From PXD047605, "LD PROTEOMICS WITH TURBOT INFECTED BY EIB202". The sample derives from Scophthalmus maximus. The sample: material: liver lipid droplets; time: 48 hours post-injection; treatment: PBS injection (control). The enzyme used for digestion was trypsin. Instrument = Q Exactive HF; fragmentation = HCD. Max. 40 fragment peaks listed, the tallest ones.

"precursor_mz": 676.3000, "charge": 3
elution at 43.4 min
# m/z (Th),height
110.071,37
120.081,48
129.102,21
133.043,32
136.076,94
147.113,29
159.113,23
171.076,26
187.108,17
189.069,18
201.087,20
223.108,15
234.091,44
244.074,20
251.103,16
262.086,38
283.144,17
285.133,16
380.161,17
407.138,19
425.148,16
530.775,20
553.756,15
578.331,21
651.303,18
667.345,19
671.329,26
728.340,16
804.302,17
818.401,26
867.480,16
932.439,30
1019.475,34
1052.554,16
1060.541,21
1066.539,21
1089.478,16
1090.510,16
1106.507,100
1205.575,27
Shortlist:
  C[Carbamidomethyl]TYFSYVSSNFNC[Carbamidomethyl]HLK | 0.99
Modifications: carbamidomethylation on C1 and carbamidomethylation on C13 | Elemental formula: C90H127N23O27S2 | Theoretical neutral mass: 2025.8713 Da | Precursor error: +3.4 ppm | Matched intensity: 73% | Bonds covered: 10 of 15 | Order not fixed by the main ion series: C1-T2, S5-Y6, N12-L15
Marked peaks: 147.113 -> y1; 671.329 -> y5; 818.401 -> y6; 932.439 -> y7; 1019.475 -> y8; 1106.507 -> y9; 553.756 -> y9++; 1205.575 -> y10; 728.340 -> y12++; 262.086 -> b2; 425.148 -> b3; 129.102 -> y1-H2O; 1089.478 -> y9-NH3; 244.074 -> b2-H2O; 407.138 -> b3-H2O; 804.302 -> b6-H2O; 133.043 -> a1; 234.091 -> a2; 159.113 -> int VS-CO; 187.108 -> int VS; 223.108 -> int SY-CO; 251.103 -> int SY; 110.071 -> imm H; 120.081 -> imm F; 136.076 -> imm Y